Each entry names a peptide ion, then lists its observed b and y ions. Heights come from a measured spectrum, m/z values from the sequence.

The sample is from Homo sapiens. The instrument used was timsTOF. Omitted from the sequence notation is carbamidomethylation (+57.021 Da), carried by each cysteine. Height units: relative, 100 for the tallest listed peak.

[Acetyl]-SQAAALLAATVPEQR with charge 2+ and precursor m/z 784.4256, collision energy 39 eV
(400.183,99.0) b4
(584.304,94.8) b6
(628.341,100.0) y5
(729.389,75.0) y6
(800.426,36.5) y7

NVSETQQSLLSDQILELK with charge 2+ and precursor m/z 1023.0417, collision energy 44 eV
(214.119,23.6) b2
(389.239,31.7) y3
(430.193,29.8) b4
(502.324,78.3) y4
(531.241,42.8) b5
(615.408,53.4) y5
(659.299,30.4) b6
(743.466,33.5) y6
(787.358,54.1) b7
(858.493,29.8) y7
(874.390,100.0) b8
(945.525,32.3) y8
(987.474,26.1) b9
(1058.609,19.9) y9
(1171.693,67.1) y10
(1187.590,50.3) b11
(1258.725,21.1) y11
(1386.784,42.8) y12
(1430.676,36.0) b13

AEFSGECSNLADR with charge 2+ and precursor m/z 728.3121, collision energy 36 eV
(290.146,70.2) y2
(348.155,64.9) b3
(361.183,40.4) y3
(435.187,50.9) b4
(474.267,29.0) y4
(588.310,82.5) y5
(621.251,49.1) b6
(675.342,100.0) y6
(835.373,29.0) y7
(964.415,85.1) y8
(982.357,45.6) b9
(1021.437,34.2) y9
(1095.441,48.2) b10
(1108.469,99.1) y10
(1255.537,34.2) y11

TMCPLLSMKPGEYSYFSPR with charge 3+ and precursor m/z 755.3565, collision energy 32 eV
(233.095,16.8) b2
(272.172,12.6) y2
(393.126,66.2) b3
(490.179,15.5) b4
(506.272,10.4) y4
(601.777,27.1) y10++
(603.263,10.8) b5
(665.825,10.8) y11++
(669.336,15.3) y5
(716.347,13.7) b6
(731.345,17.8) y12++
(754.851,11.2) b13++
(756.367,17.4) y6
(774.861,18.8) y13++
(803.379,9.7) b7
(831.403,14.5) y14++
(879.899,17.0) b15++
(887.945,21.9) y15++
(919.431,9.9) y7
(934.419,9.3) b8
(936.472,100.0) y16++
(1016.487,31.2) y17++
(1202.548,9.5) y10
(1330.643,12.8) y11

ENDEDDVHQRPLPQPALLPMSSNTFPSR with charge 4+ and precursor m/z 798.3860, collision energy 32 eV
(359.204,76.4) y3
(361.185,18.0) y6++
(448.217,100.0) y8++
(506.272,71.4) y4
(562.264,67.7) y10++
(607.320,49.1) y5
(618.806,46.0) y11++
(668.282,56.5) b11++
(675.348,75.1) y12++
(721.363,31.1) y6
(895.427,47.2) y8
(921.424,64.6) b16++
(977.966,90.7) b17++
(1026.467,26.7) y9
(1034.508,78.9) b18++
(1123.520,55.3) y10
(1192.071,52.2) b21++
(1343.132,43.5) b24++
(1448.640,18.0) b12

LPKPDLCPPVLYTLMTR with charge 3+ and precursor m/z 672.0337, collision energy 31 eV
(407.207,23.0) y3
(412.720,32.8) b7++
(449.247,20.2) y7++
(461.247,26.5) b8++
(509.773,41.7) b9++
(520.291,15.8) y4
(547.307,65.9) y9++
(551.319,26.5) b5
(559.307,26.5) b10++
(595.834,97.8) y10++
(615.849,41.3) b11++
(621.339,96.5) y5
(664.403,42.9) b6
(675.849,25.9) y11++
(697.381,25.6) b12++
(747.905,19.6) b13++
(784.402,100.0) y6
(824.433,78.6) b7
(838.431,24.0) y14++
(897.486,96.2) y7
(921.486,14.2) b8
(951.005,13.9) y16++
(996.555,24.0) y8
(1093.607,24.3) y9
(1117.607,42.6) b10
(1190.660,32.2) y10
(1230.692,24.9) b11
(1463.775,12.6) y12

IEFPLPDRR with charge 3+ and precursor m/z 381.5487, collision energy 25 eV
(272.154,73.0) y4++
(331.220,36.2) y2
(377.222,100.0) y6++
(446.247,17.8) y3
(450.756,95.7) y7++
(515.277,48.5) y8++
(543.300,16.0) y4
(600.339,38.0) b5
(753.437,33.1) y6

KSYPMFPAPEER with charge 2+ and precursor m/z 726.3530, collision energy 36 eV
(216.134,41.6) b2
(304.162,32.0) y2
(379.198,60.0) b3
(601.294,67.2) y5
(698.347,77.6) y6
(754.359,37.6) b6
(845.415,48.0) y7
(851.412,53.6) b7
(976.456,76.8) y8
(1073.508,76.8) y9
(1148.544,52.0) b10
(1236.572,28.8) y10
(1323.604,100.0) y11